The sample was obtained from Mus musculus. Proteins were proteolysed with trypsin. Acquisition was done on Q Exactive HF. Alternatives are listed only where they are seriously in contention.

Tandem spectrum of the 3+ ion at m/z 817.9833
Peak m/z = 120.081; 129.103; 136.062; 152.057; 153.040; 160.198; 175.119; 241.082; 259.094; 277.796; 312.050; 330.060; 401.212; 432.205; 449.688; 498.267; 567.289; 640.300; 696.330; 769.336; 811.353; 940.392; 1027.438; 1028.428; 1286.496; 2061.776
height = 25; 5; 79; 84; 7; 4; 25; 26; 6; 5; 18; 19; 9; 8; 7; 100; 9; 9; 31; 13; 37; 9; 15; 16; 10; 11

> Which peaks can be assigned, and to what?
mz,ion
120.081,imm F
175.119,y1+
241.082,internal EE-H2O
259.094,internal EE
401.212,y3+
432.205,b3+
449.688,b7++
498.267,y4+
567.289,y5-H3PO4+
640.300,b5+
696.330,y6-H3PO4+
769.336,b6+
811.353,y7-H3PO4+
940.392,y8-H3PO4+
1027.438,b8+

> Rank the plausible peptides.
* FFHHAEEEEEEEDES[+79.9663]PPER | secure

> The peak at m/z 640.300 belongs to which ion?
For m/z 640.300, the assignment is b5+: the first 5 residues (FFHHA), charge 1+.

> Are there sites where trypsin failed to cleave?
No missed sites.

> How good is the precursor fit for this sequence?
Computed m/z 817.9798, giving +4.3 ppm error.